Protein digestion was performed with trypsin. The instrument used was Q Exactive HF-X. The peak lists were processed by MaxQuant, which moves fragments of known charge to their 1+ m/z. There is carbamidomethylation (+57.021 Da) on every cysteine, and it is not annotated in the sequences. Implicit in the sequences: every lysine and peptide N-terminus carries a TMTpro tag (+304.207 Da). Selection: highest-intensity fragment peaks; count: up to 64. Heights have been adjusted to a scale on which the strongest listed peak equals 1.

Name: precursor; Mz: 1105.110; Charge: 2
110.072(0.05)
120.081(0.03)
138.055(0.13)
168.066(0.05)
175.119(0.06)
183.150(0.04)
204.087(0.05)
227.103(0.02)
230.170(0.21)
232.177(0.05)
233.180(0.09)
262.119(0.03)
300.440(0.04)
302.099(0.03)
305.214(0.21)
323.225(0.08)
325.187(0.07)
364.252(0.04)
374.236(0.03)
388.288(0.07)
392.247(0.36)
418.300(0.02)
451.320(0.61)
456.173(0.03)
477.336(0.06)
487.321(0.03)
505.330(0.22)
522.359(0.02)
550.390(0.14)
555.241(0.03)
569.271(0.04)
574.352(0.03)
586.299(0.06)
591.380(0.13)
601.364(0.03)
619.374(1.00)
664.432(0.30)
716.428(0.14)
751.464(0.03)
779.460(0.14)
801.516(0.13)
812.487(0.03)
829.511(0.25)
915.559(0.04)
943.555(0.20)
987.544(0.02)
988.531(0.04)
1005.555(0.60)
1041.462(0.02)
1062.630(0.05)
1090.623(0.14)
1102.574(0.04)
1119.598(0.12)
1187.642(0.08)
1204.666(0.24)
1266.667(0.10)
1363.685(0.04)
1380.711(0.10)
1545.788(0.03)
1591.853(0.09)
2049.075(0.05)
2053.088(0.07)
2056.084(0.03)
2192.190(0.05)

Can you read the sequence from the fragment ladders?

The neutral mass of the precursor (m/z 1105.110, 2+) is 2208.205 Da.

y ladder (C-terminus first), start = water + proton (19.018):
y1 451.320: +432.302 = K(+304.21)
y2 550.390: +99.070 = V
y3 664.432: +114.042 = N
y4 779.460: +115.028 = possibly D
y6 1005.555: +226.095 = a mass that would fit E + P
y7 1119.598: +114.043 = N
y8 1266.667: +147.069 = F
y9 1380.711: +114.044 = N
Taking the last y ion from MH+ leaves 828.50 = unidentified residues

b ions in order from the N-terminus, measured from a proton (1.007):
b1 392.247: +391.240 = S with the terminal +304.21
b2 505.330: +113.083 = L/I
b3 619.374: +114.044 = N
b4 716.428: +97.054 = P
b5 829.511: +113.083 = L/I
b6 943.555: +114.044 = N
b7 1090.623: +147.068 = F
b8 1204.666: +114.043 = N
b? 1545.788: +341.122 = unidentified residues
From the final b ion to the whole peptide (MH+ minus water): 645.41 = unidentified residues

These singly charged ions give only part of the sequence: SLNPLNFN<226.095><115.028>NVK. Leu and Ile weigh the same, so both are written L.

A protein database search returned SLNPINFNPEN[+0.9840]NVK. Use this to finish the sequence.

- PE: calculated 226.095, observed 226.095
- N[+0.9840]: calculated 115.027, observed 115.028
The peptide's calculated mass is 2208.204 Da.

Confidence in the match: 0.99
Peak annotations:
imm F: 120.081
int PE: 227.103
int NF: 262.119
cleaved tag: 305.214
int LNP: 325.187
a1: 364.252
b1: 392.247
y1: 451.320
int NPEN[+0.9840]: 456.173
a2: 477.336
b2-H2O: 487.321
b2: 505.330
y2: 550.390
int PEN[+0.9840]NV: 555.241
int PINFN: 586.299
a3: 591.380
b3-H2O: 601.364
b3: 619.374
y3: 664.432
b4: 716.428
y4: 779.460
a5: 801.516
b5-NH3: 812.487
b5: 829.511
a6: 915.559
b6: 943.555
y6-H2O: 987.544
y6-NH3: 988.531
y6: 1005.555
a7: 1062.630
b7: 1090.623
y7-NH3: 1102.574
y7: 1119.598
b8-NH3: 1187.642
b8: 1204.666
y8: 1266.667
y9-NH3: 1363.685
y9: 1380.711
b11: 1545.788